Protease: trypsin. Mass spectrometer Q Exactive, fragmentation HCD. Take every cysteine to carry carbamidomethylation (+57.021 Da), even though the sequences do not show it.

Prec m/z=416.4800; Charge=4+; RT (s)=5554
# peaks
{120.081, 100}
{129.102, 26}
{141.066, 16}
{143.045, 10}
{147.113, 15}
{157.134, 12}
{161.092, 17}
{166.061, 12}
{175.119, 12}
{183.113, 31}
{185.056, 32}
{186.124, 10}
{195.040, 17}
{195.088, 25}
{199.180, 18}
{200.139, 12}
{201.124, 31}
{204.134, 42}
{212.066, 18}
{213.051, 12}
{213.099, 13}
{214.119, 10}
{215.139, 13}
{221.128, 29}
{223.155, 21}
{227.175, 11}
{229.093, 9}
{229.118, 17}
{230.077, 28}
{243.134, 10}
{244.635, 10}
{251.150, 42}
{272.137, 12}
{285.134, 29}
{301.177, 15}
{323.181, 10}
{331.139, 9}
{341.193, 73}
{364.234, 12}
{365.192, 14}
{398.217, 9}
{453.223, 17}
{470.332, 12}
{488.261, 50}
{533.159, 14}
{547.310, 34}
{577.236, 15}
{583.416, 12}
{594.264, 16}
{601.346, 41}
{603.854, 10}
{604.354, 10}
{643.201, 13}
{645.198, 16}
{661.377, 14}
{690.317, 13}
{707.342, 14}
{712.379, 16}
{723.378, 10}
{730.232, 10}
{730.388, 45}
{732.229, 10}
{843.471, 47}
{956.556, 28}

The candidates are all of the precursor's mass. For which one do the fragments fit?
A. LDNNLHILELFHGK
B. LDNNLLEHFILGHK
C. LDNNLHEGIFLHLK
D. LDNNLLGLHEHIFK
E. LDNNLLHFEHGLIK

LDNNLHILELFHGK, labeled A. Matching b and y ions: 14 for A, 5 for B, 6 for C, 5 for D and 5 for E.

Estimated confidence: almost certain, 99%
Peak identities: 147.11 = y1 | 204.13 = y2 | 341.19 = y3 | 488.26 = y4 | 244.64 = y4²⁺ | 601.35 = y5 | 301.18 = y5²⁺ | 730.39 = y6 | 843.47 = y7 | 956.56 = y8 | 547.31 = y9²⁺ | 603.85 = y10²⁺ | 229.12 = b2 | 707.34 = b6 | 129.10 = y1-H2O | 186.12 = y2-H2O | 323.18 = y3-H2O | 712.38 = y6-H2O | 690.32 = b6-NH3 | 195.09 = HG internal | 199.18 = IL-CO internal | 215.14 = LE-CO internal | 223.16 = LH-CO internal | 227.18 = IL internal | 229.09 = NN internal | 230.08 = DN internal | 243.13 = LE internal | 251.15 = LH internal | 285.13 = FH internal | 364.23 = LHI internal | 365.19 = NLH internal | 398.22 = LFH internal | 120.08 = Imm-F | 604.35 = y10²⁺ isotope